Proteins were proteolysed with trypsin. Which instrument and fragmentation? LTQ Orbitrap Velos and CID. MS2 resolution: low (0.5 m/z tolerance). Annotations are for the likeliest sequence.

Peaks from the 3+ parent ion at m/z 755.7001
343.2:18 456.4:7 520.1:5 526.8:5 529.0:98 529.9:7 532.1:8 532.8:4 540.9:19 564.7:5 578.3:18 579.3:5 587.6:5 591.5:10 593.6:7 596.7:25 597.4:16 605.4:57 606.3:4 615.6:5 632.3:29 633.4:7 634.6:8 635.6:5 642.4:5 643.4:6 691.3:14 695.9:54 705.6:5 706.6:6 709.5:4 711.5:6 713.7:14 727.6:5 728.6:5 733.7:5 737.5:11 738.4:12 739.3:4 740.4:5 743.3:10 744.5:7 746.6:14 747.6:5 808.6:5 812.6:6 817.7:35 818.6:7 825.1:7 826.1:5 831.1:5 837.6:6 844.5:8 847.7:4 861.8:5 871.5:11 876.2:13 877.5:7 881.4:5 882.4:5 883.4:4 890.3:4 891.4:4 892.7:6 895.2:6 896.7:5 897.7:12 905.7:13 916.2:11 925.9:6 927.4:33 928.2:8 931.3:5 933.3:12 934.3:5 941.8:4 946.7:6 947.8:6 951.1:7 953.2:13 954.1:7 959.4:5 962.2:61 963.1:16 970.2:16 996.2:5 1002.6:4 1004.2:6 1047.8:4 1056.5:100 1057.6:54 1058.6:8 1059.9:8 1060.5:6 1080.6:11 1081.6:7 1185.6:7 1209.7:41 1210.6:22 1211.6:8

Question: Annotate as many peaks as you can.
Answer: 343.2 [y3]; 456.4 [y4]; 529.0 [y9++]; 540.9 [b9++]; 605.4 [b10++]; 632.3 [b5]; 633.4 [b5 13C]; 642.4 [y5]; 817.7 [y14++]; 844.5 [y7]; 876.2 [b7]; 905.7 [b15++]; 933.3 [b8]; 934.3 [b8 13C]; 959.4 [y8]; 962.2 [b16++]; 1056.5 [y9]; 1057.6 [y9 13C]; 1080.6 [b9]; 1081.6 [b9 13C]; 1185.6 [y10]; 1209.7 [b10]; 1210.6 [b10 13C]

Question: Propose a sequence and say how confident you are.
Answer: {"KEM(+15.99)NLPFGFEPDSDWLPVK": "high, 99%"}